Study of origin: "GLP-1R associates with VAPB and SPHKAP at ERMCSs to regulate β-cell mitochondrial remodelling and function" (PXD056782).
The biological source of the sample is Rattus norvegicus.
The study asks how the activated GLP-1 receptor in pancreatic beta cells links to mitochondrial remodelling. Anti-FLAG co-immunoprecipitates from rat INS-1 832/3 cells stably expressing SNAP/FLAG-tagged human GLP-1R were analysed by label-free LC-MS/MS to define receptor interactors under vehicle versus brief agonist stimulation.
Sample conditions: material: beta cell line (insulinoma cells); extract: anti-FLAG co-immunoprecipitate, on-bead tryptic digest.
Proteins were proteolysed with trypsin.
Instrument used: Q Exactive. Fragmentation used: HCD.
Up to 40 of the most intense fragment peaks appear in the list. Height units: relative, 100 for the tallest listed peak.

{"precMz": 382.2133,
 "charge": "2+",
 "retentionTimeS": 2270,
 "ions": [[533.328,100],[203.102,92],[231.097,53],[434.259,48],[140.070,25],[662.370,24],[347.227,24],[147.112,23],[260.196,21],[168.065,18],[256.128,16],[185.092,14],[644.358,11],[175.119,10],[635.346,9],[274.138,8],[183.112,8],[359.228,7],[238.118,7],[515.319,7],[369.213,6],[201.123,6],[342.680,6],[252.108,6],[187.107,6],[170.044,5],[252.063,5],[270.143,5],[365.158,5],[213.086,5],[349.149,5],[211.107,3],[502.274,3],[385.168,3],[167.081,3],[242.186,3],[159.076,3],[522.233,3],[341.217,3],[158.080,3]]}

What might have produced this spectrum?
TEVSSLK (almost certain)

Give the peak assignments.
147.112: y1, 183.112: int(SL-H2O), 187.107: int(VS), 201.123: int(SL), 203.102: a2, 213.086: b2-H2O, 231.097: b2, 242.186: y2-H2O, 256.128: int(VSS-H2O), 260.196: y2, 274.138: int(VSS), 347.227: y3, 434.259: y4, 515.319: y5-H2O, 533.328: y5, 644.358: y6-H2O, 662.370: y6

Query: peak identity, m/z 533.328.
Identity of m/z 533.328: y5 - the last 5 residues (VSSLK), charge 1+.

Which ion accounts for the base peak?
m/z 533.328 is y5: the last 5 residues (VSSLK), charge 1+.